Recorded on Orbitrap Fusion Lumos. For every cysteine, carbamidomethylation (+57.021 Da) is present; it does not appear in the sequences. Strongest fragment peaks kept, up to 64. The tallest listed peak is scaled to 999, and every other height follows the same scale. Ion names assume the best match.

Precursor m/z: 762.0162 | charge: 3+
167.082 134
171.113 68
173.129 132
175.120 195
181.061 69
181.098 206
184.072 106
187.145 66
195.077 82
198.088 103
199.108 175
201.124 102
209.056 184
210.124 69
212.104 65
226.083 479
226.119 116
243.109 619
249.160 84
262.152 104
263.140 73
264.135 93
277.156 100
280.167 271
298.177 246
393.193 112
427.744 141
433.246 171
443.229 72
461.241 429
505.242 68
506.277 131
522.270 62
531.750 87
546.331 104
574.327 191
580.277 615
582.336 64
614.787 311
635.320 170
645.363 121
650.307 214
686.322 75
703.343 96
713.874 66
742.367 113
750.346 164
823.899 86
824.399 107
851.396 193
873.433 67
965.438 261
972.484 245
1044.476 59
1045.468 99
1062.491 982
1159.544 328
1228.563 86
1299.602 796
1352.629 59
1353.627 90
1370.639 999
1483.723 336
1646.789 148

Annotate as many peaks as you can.
int. PT-CO at 171.113, int. TV-CO at 173.129, y_1+ at 175.120, int. PT-H2O at 181.098, int. PT at 199.108, int. TV at 201.124, int. PN at 212.104, b_2-NH3+ at 226.083, int. QP at 226.119, b_2+ at 243.109, int. YI-CO at 249.160, y_2+ at 262.152, int. VY at 263.140, int. YI at 277.156, int. PTV-H2O at 280.167, int. PTV at 298.177, y_3+ at 393.193, int. PTVY at 461.241, y_4+ at 506.277, b_5-H2O+ at 522.270, y_9++ at 531.750, int. PTVYI at 574.327, y_10++ at 580.277, y_11-H3PO4++ at 614.787, y_5+ at 635.320, int. PTVYIA at 645.363, y_12-H3PO4++ at 650.307, b_6-NH3+ at 686.322, b_6+ at 703.343, y_14-H3PO4++ at 742.367, y_6+ at 750.346, y_15-H3PO4++ at 823.899, y_15-H3PO4++ iso1 at 824.399, y_7+ at 851.396, y_16-H3PO4++ at 873.433, y_8+ at 965.438, y_18-H3PO4++ at 972.484, y_9-H2O+ at 1044.476, y_9-NH3+ at 1045.468, y_9+ at 1062.491, y_10+ at 1159.544, y_11-H3PO4+ at 1228.563, y_12-H3PO4+ at 1299.602, y_13-H3PO4+ at 1370.639, y_14-H3PO4+ at 1483.723, y_15-H3PO4+ at 1646.789

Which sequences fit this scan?
NQPTVYIAAS(ph)PPNTDELMSR
Confidence in the match: 99%
Could also be: none found